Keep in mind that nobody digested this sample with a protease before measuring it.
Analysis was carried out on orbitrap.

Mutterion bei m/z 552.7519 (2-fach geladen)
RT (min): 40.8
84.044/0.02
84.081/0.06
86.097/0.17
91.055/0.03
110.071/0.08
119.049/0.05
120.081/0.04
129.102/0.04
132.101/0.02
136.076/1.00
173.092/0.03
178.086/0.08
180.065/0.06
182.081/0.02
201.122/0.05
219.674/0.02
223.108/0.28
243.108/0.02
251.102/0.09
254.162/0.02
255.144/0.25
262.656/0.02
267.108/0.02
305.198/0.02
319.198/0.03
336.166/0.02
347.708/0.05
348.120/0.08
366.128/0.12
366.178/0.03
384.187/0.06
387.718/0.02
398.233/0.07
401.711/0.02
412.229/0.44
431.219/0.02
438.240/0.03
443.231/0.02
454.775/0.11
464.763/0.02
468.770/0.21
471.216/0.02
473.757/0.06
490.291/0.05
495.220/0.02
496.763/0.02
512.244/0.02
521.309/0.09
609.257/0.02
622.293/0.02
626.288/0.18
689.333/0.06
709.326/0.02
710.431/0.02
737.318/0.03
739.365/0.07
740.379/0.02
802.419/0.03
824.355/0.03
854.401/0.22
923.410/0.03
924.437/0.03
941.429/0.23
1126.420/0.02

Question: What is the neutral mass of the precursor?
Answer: M = (m/z − 1.00728) × 2 = 1103.489 Da.

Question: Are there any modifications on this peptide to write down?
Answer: Negative.

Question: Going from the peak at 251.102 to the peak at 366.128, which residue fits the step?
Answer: gap=115.026; residue=aspartate (D); residue mass=115.027

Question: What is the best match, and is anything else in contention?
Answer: YSDINQEHV
How sure: 99%
Could also be: none

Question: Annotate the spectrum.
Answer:
m/z 255.144: y2
m/z 384.187: y3
m/z 512.244: y4
m/z 626.288: y5
m/z 739.365: y6
m/z 854.401: y7
m/z 941.429: y8
m/z 471.216: y8(2+)
m/z 251.102: b2
m/z 366.128: b3
m/z 366.178: y3-H2O
m/z 495.220: y4-NH3
m/z 609.257: y5-NH3
m/z 923.410: y8-H2O
m/z 348.120: b3-H2O
m/z 223.108: a2
m/z 243.108: int(NQ)
m/z 267.108: int(EH)
m/z 84.044: Imm-E-H2O
m/z 86.097: Imm-L/I
m/z 110.071: Imm-H
m/z 136.076: Imm-Y

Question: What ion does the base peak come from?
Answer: The signal at m/z 136.076 is annotated Imm-Y: the immonium ion of tyrosine.

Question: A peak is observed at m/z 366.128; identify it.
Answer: The peak at m/z 366.128 is b3: the first 3 residues (YSD), charge 1+.

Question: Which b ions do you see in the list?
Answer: b2 and b3.